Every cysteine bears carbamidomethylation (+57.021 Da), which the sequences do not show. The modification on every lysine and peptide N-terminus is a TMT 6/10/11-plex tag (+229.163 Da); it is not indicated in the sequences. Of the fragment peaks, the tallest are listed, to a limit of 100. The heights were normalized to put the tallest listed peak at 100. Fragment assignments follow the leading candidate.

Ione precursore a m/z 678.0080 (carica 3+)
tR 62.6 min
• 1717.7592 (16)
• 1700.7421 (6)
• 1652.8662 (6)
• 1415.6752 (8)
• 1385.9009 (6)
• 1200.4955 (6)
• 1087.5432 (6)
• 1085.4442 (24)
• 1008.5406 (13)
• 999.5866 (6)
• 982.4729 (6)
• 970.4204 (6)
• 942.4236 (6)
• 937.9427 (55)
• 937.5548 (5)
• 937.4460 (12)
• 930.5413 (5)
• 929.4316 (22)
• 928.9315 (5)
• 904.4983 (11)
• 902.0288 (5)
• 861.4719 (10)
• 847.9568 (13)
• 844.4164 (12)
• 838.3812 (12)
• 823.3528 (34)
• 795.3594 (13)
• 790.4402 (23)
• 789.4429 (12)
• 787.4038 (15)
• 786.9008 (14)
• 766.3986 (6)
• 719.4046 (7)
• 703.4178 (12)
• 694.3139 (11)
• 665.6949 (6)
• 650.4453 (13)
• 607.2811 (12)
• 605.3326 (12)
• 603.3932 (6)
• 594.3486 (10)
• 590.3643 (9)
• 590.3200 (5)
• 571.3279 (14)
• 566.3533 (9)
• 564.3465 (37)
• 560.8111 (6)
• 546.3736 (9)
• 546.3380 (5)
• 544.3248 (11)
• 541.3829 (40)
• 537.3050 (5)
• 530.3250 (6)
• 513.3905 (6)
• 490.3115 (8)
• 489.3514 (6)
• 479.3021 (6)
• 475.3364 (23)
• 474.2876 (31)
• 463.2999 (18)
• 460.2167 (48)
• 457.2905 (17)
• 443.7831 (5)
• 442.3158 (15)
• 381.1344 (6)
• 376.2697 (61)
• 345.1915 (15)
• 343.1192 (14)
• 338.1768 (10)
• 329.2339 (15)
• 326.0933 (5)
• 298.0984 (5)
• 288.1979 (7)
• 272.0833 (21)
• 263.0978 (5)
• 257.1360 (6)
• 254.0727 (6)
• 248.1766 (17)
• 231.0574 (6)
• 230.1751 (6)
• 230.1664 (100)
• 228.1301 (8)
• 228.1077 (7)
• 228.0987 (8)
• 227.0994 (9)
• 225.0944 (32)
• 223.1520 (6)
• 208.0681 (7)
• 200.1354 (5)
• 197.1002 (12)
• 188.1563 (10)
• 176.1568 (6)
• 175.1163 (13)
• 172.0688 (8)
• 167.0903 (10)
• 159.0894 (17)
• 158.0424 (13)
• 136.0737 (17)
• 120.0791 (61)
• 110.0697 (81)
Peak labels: tag ion (230.1664) | F immonium (120.0791) | y(1)+ (376.2697) | b(2)+ (460.2167) | y(3)+ (564.3465) | b(5)+ (823.3528) | y(6)++ (474.2876) | b(7)+ (1085.4442) | y(2)+ (463.2999) | y(11)++ iso1 (787.4038) | b(1)+ (345.1915) | y(11)++ (786.9008) | a(5)+ (795.3594) | y(4)-NH3+ (703.4178) | b(3)+ (607.2811) | y(8)++ (605.3326) | y(12)++ (844.4164) | b(4)+ (694.3139) | a(6)+ (942.4236) | b(6)+ (970.4204) | y(3)-H2O+ (546.3380) | y(6)-NH3+ (930.5413)
Hits: {"DDFSEFDNLRTSK": "99%"}
Mods: only the fixed ones
Chemical formula: C83[13C]8H140N20[15N]2O30
Bond coverage: 10 of 12
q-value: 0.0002
Protein match: Epsin-2 (Epn2, Q8CHU3)
Organism: Mus musculus

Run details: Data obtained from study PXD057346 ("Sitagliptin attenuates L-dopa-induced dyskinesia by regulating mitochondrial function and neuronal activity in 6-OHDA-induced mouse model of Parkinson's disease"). The material is from Mus musculus. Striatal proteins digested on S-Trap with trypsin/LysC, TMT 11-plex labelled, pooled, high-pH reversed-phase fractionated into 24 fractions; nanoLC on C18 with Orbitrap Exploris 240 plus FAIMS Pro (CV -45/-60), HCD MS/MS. Sample details: run type: fraction series; material: striatum; mixed conditions: vehicle + L-dopa and sitagliptin + L-dopa; fraction: fraction 11. Cleaved with trypsin. Spectra were recorded on Orbitrap Exploris 240 using HCD fragmentation.